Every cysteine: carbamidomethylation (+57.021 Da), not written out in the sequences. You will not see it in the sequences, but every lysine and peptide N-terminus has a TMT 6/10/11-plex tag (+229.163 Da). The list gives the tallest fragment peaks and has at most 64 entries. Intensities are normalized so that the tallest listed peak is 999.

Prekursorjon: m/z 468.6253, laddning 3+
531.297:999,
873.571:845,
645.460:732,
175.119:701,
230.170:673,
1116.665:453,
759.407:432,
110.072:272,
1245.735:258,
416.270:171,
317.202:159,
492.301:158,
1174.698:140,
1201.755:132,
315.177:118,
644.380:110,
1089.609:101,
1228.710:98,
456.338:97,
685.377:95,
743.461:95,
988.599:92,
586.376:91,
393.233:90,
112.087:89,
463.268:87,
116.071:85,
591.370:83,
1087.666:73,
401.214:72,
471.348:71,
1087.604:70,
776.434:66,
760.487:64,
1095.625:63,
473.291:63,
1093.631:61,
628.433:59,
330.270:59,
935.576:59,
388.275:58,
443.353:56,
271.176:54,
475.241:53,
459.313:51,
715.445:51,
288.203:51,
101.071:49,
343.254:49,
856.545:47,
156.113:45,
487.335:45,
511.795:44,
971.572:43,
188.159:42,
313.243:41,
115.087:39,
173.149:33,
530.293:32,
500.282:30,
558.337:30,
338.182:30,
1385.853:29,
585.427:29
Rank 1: SVDLDKIR - 0.99
Modifications: only the fixed ones | Error: -0.6 ppm | Intensity explained: 68% | Backbone bonds with an ion: 7 of 7 | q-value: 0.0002 | Precursor neutral mass: 1402.854 Da
Peaks accounted for:
* 112.087 = R-NH3 immonium
* 175.119 = y1
* 230.170 = intact tag
* 271.176 = y2-NH3
* 288.203 = y2
* 317.202 = b1
* 388.275 = a2
* 416.270 = b2
* 443.353 = int. KI-CO
* 471.348 = int. KI
* 473.291 = int. DK
* 531.297 = b3
* 586.376 = int. LDK
* 628.433 = y3-NH3
* 644.380 = b4
* 645.460 = y3
* 743.461 = y4-NH3
* 759.407 = b5
* 760.487 = y4
* 856.545 = y5-NH3
* 873.571 = y5
* 971.572 = y6-NH3
* 988.599 = y6
* 1087.666 = y7
* 1116.665 = b6

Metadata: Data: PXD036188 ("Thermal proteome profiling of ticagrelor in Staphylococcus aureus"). Origin (species): Staphylococcus aureus. Protease: trypsin. MS/MS acquired on Q Exactive.